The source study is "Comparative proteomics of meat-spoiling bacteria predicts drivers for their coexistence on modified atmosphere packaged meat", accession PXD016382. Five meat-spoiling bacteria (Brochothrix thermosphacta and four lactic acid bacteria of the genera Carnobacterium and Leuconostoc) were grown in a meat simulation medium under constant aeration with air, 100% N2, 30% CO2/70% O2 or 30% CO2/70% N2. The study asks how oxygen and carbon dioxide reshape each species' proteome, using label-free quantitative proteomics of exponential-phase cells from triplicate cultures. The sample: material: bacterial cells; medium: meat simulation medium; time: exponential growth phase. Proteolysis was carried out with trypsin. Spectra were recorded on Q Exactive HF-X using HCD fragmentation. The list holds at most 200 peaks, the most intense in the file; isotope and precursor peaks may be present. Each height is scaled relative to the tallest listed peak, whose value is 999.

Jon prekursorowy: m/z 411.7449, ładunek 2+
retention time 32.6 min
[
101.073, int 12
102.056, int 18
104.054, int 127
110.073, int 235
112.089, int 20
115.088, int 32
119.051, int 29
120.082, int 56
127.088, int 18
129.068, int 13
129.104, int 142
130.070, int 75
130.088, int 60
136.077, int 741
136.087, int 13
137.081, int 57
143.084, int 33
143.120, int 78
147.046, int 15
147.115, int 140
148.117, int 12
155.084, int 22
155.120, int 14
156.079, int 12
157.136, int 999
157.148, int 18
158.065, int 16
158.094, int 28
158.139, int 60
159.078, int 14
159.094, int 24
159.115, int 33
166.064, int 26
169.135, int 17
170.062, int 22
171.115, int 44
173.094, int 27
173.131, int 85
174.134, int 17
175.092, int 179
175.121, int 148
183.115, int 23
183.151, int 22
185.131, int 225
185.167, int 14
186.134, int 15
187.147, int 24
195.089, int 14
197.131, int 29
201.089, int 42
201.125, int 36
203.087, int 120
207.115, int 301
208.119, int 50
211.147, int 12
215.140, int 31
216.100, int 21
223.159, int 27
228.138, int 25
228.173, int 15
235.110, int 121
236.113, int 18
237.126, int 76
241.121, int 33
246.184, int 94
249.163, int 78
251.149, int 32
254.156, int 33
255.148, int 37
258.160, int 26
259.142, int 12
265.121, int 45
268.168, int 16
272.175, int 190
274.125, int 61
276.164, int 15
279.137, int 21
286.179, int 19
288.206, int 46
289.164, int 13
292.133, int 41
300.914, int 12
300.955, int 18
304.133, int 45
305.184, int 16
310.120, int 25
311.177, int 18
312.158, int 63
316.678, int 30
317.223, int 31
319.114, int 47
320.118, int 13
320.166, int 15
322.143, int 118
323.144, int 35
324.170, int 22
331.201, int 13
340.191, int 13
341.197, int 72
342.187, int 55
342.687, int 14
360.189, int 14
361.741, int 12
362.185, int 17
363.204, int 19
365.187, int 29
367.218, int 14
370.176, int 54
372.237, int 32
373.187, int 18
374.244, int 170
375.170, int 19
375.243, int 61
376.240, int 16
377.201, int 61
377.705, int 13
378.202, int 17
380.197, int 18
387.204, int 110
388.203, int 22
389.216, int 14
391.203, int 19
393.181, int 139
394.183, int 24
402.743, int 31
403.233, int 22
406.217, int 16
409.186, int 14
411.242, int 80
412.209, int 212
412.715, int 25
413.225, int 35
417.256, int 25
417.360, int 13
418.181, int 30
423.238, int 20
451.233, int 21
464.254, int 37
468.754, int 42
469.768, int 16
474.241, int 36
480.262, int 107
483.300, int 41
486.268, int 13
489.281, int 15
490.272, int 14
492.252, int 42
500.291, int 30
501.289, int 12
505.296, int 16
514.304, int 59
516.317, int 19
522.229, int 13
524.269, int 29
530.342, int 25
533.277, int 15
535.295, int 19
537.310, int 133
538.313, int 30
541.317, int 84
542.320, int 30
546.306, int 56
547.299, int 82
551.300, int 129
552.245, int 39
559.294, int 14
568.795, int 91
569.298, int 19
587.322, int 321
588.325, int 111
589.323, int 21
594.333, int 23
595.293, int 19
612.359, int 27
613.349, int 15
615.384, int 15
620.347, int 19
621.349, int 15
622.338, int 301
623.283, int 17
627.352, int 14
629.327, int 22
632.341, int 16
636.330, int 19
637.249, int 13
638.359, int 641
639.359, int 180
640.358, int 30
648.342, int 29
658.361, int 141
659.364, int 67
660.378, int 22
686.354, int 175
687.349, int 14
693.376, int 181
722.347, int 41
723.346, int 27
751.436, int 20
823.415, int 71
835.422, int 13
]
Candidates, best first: {"AITYGAVK": "very high, 99%"}
Modified residues: none; Molecular formula: C38H63N9O11; Calculated mass: 821.4647 Da; Precursor error: +12.8 ppm
Peak identities: 157.136 is a2; 136.077 is immonium Y; 638.359 is y6; 185.131 is b2; 639.359 is y6 M+1; 374.244 is y4; 129.104 is y1-H2O; 658.361 is b7-H2O; 147.115 is y1; 393.181 is internal-TYGA; 537.310 is y5; 322.143 is internal-TYG; 246.184 is y2; 659.364 is b7-H2O M+1; 130.088 is y1-NH3; 137.081 is immonium Y M+1; 304.133 is internal-TYG-H2O; 292.133 is internal-YGA; 323.144 is internal-TYG M+1; 317.223 is y3; 402.743 is precursor-H2O²⁺; 538.313 is y5 M+1; 640.358 is y6 M+2; 228.138 is internal-GAV; 394.183 is internal-TYGA M+1; 403.233 is precursor-NH3²⁺; 391.203 is internal-YGAV; 620.347 is y6-H2O; 286.179 is b3; 268.168 is b3-H2O; 621.349 is y6-H2O M+1; 228.173 is y2-H2O; 186.134 is b2 M+1; 367.218 is y7-H2O²⁺; 559.294 is b6-H2O; 148.117 is y1 M+1
Looks chimeric with: MAAAGFTR, 2+, precursor 412.71. Ions: 175.121 is y1; 203.087 is b2; 274.125 is b3; 423.238 is y3; 480.262 is y4; 551.300 is y5; 622.338 is y6; 693.376 is y7